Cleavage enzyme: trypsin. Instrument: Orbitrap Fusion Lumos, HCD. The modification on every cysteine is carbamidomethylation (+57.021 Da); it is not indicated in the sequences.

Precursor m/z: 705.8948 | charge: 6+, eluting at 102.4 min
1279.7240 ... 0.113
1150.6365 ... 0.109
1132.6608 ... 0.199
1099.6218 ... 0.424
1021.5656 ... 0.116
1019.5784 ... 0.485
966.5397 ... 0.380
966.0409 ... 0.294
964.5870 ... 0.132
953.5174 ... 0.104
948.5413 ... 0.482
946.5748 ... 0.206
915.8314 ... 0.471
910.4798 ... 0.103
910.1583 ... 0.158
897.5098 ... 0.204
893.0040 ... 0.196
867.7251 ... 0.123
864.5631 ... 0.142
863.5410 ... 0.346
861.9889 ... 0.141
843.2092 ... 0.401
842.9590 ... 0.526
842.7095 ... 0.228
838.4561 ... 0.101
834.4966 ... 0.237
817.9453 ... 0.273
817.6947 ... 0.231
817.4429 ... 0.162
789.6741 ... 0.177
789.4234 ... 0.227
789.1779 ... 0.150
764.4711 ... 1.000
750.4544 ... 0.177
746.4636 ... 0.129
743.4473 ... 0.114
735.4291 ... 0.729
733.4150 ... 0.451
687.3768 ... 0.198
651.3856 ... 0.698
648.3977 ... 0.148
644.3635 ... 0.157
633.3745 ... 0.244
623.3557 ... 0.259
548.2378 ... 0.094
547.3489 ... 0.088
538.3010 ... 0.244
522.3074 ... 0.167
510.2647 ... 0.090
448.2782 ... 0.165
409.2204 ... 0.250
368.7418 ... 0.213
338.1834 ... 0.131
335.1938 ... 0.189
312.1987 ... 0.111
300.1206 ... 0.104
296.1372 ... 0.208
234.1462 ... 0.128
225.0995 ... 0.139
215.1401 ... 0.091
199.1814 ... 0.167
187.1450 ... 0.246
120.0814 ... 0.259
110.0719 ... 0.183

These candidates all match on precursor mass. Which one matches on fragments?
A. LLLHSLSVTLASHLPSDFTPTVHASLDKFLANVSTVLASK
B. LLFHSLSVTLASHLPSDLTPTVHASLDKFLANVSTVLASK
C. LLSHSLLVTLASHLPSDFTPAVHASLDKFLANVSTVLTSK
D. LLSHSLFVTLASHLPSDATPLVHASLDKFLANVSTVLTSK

Option C, LLSHSLLVTLASHLPSDFTPAVHASLDKFLANVSTVLTSK. Match counts for b and y ions: 11 for A, 5 for B, 28 for C and 18 for D.

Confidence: high
Peak annotations: 110.07 Imm-H, 120.08 Imm-F, 187.15 int. TL-28, 199.18 a2, 215.14 int. TL, 225.10 int. SH, 234.15 y2, 296.14 int. ASH, 300.12 int. PSD, 335.19 y3, 338.18 int. LSH, 409.22 int. LASH, 448.28 y4, 538.30 b5, 547.35 y5, 548.24 int. PSDFT, 633.37 b6-18, 644.36 y18(3+), 648.40 y6, 651.39 b6, 733.42 y21(3+), 735.43 y7, 743.45 b14(2+), 746.46 b7-18, 764.47 b7, 834.50 y8, 861.99 y16(2+), 863.54 b8, 893.00 b17(2+), 897.51 y17(2+), 915.83 y26(3+), 946.57 b9-18, 948.54 y9, 953.52 y27(3+), 964.59 b9, 966.04 y18(2+), 966.54 b18(2+), 1019.58 y10, 1099.62 y21(2+), 1132.66 y11, 1150.64 b22(2+), 1279.72 y12